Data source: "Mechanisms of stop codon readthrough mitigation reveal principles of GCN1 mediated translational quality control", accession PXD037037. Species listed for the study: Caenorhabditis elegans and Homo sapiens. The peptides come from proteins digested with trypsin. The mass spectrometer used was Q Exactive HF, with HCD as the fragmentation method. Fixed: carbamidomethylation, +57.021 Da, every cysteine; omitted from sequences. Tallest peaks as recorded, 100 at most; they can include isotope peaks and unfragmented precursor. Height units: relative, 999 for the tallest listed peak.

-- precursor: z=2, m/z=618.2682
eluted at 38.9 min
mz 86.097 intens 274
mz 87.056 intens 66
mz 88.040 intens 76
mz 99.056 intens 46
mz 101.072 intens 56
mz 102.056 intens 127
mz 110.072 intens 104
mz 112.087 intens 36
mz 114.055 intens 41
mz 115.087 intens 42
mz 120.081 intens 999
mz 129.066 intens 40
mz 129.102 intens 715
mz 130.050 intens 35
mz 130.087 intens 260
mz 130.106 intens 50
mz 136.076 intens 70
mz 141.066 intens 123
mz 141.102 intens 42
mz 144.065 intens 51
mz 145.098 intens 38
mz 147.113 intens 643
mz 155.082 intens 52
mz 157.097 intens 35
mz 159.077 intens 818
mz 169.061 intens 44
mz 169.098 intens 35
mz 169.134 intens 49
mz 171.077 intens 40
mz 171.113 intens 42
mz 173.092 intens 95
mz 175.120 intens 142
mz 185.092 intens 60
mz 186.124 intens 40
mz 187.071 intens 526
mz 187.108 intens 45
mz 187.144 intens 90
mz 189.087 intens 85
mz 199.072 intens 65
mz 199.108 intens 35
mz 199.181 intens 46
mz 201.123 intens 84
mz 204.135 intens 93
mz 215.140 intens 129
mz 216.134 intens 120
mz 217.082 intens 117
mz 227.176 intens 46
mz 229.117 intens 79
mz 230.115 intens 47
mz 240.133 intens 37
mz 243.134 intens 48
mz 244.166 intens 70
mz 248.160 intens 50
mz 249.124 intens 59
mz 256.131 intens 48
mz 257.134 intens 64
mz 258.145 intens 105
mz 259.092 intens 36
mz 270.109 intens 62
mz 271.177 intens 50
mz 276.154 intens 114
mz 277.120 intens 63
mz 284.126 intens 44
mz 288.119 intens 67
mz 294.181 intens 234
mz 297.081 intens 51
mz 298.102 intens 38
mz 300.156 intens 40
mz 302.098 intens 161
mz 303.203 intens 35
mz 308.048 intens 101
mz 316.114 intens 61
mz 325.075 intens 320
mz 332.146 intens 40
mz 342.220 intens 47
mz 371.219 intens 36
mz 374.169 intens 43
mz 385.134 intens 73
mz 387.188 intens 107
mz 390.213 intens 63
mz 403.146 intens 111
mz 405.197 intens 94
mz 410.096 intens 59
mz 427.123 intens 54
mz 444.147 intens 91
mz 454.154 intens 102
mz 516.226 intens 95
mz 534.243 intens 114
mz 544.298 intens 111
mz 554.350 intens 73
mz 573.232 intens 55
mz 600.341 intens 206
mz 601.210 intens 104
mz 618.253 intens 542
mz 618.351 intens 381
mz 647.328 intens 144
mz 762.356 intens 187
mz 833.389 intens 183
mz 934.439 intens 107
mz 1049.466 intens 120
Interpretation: DADTADLEEEK (99%)
PTMs: none | Mass error: +1.4 ppm | Explained intensity: 44% | Bond coverage: 9 of 10 | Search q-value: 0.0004 | From protein: Major facilitator superfamily (MFS) profile domain-containing protein (mct-4, H2L0E5) | Protein's organism: Caenorhabditis elegans
Marked peaks:
147.11,y1+
276.15,y2+
405.20,y3+
534.24,y4+
647.33,y5+
762.36,y6+
833.39,y7+
934.44,y8+
1049.47,y9+
187.07,b2+
302.10,b3+
403.15,b4+
129.10,y1-H2O+
130.09,y1-NH3+
258.15,y2-H2O+
387.19,y3-H2O+
516.23,y4-H2O+
169.06,b2-H2O+
385.13,b4-H2O+
88.04,a1+
159.08,a2+
270.11,int ADT-H2O
288.12,int ADT
300.16,int ADL
86.10,L/I immonium
102.06,E immonium
130.11,y1-H2O+ isotope